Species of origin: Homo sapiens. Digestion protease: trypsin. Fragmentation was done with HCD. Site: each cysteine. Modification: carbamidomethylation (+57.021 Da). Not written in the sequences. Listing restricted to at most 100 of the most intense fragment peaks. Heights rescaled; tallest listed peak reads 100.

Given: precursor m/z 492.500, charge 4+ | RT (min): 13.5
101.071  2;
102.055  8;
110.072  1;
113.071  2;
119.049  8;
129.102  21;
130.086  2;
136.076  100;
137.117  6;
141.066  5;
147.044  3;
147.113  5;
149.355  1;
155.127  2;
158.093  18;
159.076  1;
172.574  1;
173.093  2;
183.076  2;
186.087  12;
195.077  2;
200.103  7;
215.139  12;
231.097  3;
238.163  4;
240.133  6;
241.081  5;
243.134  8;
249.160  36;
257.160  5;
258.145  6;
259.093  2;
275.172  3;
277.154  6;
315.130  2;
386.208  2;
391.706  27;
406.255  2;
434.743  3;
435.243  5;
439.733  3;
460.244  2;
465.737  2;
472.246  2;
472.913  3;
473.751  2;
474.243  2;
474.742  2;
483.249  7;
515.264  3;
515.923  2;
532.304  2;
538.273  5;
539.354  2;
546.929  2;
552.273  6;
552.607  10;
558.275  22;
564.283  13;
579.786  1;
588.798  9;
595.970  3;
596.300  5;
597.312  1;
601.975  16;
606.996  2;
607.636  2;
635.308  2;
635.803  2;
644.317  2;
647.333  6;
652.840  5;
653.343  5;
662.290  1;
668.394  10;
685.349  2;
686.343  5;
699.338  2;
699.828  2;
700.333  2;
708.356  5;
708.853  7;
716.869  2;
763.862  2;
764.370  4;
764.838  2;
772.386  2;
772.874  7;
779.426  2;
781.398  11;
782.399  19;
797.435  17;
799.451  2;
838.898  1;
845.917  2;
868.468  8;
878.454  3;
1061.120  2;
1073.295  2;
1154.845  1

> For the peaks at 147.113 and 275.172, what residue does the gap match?
The gap is 128.059, which matches glutamine (Q), residue mass 128.059.

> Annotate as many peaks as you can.
101.07 Imm-Q
102.06 Imm-E
129.10 y1-H2O
130.09 y1-NH3
136.08 Imm-Y
147.11 y1
215.14 int. LE-CO
231.10 int. TE
241.08 int. EE-H2O
243.13 int. LE
249.16 a2
257.16 y2-H2O
258.15 y2-NH3
259.09 int. EE
275.17 y2
277.15 b2
386.21 y3-H2O
473.75 y8++
532.30 y4
538.27 y9++
564.28 y14+++
579.79 y10-H2O++
588.80 y10++
601.98 y15+++
607.64 b15+++
647.33 y5
652.84 y11++
653.34 y11++ isotope
708.36 y12-NH3++
708.85 y12-NH3++ isotope
716.87 y12++
772.39 y13-H2O++
772.87 y13-NH3++
781.40 y13++
782.40 b13++
845.92 y14++

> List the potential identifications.
* YLEEQKTENGKDKEQK (prob. 99%)

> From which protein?
Thyroid hormone receptor-associated protein 3 (THRAP3, Q9Y2W1), residues 348 to 363.

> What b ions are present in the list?
b2, b13 and b15.